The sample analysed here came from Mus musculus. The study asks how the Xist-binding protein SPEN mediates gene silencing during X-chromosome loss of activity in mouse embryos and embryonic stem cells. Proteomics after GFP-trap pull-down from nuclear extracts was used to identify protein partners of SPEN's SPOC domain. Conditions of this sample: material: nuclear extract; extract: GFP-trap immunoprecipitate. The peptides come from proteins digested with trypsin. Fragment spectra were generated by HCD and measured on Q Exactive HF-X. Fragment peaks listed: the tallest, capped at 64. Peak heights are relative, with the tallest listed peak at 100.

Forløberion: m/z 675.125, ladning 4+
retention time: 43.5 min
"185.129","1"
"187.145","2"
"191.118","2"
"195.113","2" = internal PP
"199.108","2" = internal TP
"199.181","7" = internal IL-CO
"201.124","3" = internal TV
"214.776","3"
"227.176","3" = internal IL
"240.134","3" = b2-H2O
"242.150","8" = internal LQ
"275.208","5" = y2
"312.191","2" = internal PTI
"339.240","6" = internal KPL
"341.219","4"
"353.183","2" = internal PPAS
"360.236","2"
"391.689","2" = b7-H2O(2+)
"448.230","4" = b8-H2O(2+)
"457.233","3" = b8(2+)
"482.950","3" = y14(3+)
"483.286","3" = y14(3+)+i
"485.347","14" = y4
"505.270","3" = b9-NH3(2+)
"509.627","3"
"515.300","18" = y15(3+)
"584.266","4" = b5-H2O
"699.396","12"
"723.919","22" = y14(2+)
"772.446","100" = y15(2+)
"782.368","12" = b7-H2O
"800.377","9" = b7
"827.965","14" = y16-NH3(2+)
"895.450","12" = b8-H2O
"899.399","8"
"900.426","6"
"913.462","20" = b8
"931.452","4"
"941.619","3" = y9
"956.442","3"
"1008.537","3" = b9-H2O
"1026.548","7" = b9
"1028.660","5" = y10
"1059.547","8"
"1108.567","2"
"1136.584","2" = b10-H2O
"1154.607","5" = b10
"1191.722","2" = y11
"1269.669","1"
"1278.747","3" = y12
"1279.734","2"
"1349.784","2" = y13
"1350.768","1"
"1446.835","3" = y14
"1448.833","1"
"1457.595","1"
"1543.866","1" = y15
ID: EKENTPTILQPPASYSGTVAKPLKK (secure)
Explained intensity: 83%
Bond coverage: 12 of 24
Protein match: Kinesin-like protein KIF22 (Kif22, Q3V300)
Protein positions: 501-525
Protein's organism: Mus musculus
Observed mass: 2696.471 Da
Order not shown by the fragments: E1-T7, G17-K21, P22-L23